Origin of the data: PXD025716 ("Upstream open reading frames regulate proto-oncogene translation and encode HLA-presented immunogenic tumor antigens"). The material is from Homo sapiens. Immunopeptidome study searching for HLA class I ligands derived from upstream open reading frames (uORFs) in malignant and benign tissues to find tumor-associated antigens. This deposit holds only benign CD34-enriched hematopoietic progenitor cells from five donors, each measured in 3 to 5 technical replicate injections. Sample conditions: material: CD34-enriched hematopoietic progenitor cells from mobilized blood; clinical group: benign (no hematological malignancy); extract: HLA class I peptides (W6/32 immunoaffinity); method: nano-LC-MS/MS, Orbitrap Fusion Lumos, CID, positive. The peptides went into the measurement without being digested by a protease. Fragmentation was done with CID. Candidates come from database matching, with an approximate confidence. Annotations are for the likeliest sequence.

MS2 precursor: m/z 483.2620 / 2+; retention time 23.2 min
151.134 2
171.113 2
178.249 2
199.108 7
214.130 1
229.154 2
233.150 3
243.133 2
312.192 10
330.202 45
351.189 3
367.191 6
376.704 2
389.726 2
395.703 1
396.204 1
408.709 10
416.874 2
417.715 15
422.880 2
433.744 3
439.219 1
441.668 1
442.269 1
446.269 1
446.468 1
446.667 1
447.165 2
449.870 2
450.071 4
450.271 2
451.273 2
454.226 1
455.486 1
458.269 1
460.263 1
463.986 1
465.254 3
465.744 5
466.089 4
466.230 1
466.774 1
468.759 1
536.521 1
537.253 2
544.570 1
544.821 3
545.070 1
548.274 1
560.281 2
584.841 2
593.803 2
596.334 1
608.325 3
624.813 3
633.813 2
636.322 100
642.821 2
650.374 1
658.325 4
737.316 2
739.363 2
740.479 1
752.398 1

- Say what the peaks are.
  233.150 y2 | 330.202 y3 | 752.398 y7 | 376.704 y7++ | 214.130 b2 | 351.189 b3 | 537.253 b5 | 636.322 b6 | 367.191 b7++ | 417.715 b8++ | 312.192 y3-H2O | 408.709 b8-H2O++ | 608.325 a6 | 171.113 int PT-CO | 199.108 int PT

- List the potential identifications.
  GRHEGVPTL
P(correct): 99%

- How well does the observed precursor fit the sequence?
  Taking 483.2618 as the calculated m/z, the error equals +0.4 ppm.

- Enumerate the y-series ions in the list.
  y2, y3 and y7.